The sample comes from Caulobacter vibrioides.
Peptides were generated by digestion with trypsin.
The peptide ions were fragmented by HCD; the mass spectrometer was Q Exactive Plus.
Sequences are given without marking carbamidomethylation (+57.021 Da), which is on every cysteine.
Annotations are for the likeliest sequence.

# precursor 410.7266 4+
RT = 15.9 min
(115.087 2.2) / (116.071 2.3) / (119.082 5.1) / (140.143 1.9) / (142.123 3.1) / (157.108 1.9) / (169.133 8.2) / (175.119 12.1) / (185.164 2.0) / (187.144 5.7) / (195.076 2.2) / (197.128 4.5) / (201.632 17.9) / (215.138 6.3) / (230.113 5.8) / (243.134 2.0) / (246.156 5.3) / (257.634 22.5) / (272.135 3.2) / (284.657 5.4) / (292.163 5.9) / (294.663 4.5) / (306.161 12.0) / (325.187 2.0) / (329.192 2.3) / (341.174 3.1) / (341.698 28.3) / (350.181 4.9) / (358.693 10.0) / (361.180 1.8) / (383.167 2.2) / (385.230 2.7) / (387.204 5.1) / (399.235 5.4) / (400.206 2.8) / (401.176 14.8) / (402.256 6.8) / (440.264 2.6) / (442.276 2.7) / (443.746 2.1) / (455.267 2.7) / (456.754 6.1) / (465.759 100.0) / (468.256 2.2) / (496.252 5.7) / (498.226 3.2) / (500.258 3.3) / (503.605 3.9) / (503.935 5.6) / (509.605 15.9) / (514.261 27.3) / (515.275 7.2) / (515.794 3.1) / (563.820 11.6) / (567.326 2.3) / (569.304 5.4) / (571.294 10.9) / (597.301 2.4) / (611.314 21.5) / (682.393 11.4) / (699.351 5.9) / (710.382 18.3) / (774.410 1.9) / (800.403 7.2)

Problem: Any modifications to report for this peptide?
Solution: No reportable modification.

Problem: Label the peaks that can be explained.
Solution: 175.119 y1 +R | 246.156 y2 +A | 402.256 y3 +R | 201.632 y3++ | 294.663 y5++ +AD | 358.693 y6++ +Q | 465.759 y8++ +IT | 563.820 y10++ +PV | 509.605 y13+++ +ERD | 243.134 b2 +LE | 399.235 b3 +R | 514.261 b4 +D | 257.634 b4++ | 611.314 b5 +P | 306.161 b5++ | 710.382 b6 +V | 157.108 y1-H2O | 385.230 y3-NH3 | 500.258 y4-NH3 | 571.294 y5-NH3 | 699.351 y6-NH3 | 350.181 y6-NH3++ | 800.403 y7-NH3 | 456.754 y8-H2O++ | 496.252 b4-H2O | 215.138 a2 | 169.133 internal-PV-CO | 197.128 internal-PV | 230.113 internal-TQ | 272.135 internal-RD | 383.167 internal-ERD-H2O | 401.176 internal-ERD | 468.256 internal-RDPV

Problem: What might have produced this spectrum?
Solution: LERDPVITQADRAR (confidence 99%)

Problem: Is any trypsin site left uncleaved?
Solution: Missed after R3 and R12; count 2.

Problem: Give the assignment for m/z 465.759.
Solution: Assignment for m/z 465.759: y8++, i.e. the last 8 residues (ITQADRAR), charge 2+.

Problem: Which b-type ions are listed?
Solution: b2, b3, b4, b5 and b6.